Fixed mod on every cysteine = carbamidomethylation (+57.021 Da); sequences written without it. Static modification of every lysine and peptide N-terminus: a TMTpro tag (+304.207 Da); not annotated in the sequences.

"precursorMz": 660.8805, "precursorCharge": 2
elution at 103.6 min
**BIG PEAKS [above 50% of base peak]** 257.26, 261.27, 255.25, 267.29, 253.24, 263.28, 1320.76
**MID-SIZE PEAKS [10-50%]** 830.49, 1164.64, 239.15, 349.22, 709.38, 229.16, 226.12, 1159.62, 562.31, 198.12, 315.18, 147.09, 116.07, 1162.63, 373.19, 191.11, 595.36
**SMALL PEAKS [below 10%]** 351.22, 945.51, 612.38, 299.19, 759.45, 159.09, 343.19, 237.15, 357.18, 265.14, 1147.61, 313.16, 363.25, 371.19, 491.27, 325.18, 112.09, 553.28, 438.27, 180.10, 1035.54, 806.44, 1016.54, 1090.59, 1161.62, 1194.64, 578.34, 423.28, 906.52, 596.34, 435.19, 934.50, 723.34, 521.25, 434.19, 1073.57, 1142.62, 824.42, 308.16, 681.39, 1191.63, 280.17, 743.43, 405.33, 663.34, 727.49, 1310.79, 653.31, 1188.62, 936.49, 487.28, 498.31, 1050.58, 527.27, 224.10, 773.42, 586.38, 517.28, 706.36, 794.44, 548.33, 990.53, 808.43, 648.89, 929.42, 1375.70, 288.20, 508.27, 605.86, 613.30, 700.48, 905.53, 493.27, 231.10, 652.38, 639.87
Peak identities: {"288.20": "y2 +LR", "612.38": "y5 +PQV", "759.45": "y6 +F", "830.49": "y7 +A", "945.51": "y8 +D", "491.27": "b2 +AD", "562.31": "b3 +A", "709.38": "b4 +F", "806.44": "b5 +P", "934.50": "b6 +Q", "595.36": "y5-NH3", "1016.54": "b7-NH3", "652.38": "precursor-NH3++", "1320.76": "precursor"}
Candidates:
1) ADAFPQVLR: fairly confident, 90%
Chemical formula: C54[13C]7H98N14[15N]2O16
Theoretical neutral mass: 1319.7522 Da
Matched intensity: 17%
Bond coverage: 7 of 8
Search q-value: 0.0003
Neutral mass: 1319.746 Da
Residues whose order the peaks leave open: L8-R9

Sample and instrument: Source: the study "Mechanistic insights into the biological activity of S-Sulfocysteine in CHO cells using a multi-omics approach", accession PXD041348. The sample was obtained from Cricetulus griseus. Sample conditions: run type: fraction series; strain: CHO-K1 GS; material: cells; extract: tryptic peptides, high pH reversed-phase fraction; fraction: fraction 3. Proteolysis was carried out with trypsin. Instrument | timsTOF Pro.